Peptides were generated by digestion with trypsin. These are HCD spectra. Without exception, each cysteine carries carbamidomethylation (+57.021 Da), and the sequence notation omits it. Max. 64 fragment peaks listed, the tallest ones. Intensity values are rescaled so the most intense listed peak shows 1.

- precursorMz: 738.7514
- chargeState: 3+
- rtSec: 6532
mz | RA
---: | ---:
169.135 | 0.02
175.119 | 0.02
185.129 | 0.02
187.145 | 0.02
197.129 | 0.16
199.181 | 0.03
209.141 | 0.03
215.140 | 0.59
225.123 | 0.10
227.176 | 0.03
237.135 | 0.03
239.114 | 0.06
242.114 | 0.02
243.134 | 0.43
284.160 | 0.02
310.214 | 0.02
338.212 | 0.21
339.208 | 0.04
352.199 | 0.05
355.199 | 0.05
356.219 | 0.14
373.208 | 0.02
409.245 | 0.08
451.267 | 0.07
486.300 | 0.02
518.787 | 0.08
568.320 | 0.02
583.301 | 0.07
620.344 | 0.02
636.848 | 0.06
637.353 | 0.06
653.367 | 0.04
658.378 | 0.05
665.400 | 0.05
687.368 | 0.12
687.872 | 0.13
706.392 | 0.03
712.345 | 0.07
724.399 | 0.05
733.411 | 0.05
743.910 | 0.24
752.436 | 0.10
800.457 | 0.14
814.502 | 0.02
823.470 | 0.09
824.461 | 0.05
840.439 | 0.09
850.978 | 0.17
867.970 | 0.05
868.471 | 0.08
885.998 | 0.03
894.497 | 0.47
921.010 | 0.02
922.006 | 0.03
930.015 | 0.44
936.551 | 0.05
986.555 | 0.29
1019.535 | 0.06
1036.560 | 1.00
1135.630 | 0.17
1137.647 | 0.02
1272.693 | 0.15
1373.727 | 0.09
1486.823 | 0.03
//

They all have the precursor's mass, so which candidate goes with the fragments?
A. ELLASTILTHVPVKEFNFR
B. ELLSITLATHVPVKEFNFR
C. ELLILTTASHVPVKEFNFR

The peptide is ELLASTILTHVPVKEFNFR (A). Matched b and y ions: 21 for A, 16 for B and 14 for C.

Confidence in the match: very high, 99%
Labelled peaks: 169.135 is internal VP-CO | 175.119 is y1 | 185.129 is internal LA | 197.129 is internal VP | 199.181 is internal LL-CO | 209.141 is internal HV-CO | 215.140 is a2 | 225.123 is b2-H2O | 227.176 is internal LL | 237.135 is internal HV | 239.114 is internal TH | 243.134 is b2 | 338.212 is b3-H2O | 352.199 is internal LTH | 356.219 is b3 | 373.208 is internal LAST | 409.245 is b4-H2O | 451.267 is internal LTHV | 518.787 is y8^2 | 568.320 is y9^2 | 583.301 is y4 | 620.344 is y16^3 | 636.848 is y10^2 | 637.353 is y10^2 13C | 687.368 is y11^2 | 687.872 is y11^2 13C | 712.345 is y5 | 743.910 is y12^2 | 800.457 is y13^2 | 840.439 is y6 | 850.978 is y14^2 | 894.497 is y15^2 | 921.010 is y16-H2O^2 | 930.015 is y16^2 | 986.555 is y17^2 | 1019.535 is y8-NH3 | 1036.560 is y8 | 1135.630 is y9 | 1272.693 is y10 | 1373.727 is y11 | 1486.823 is y12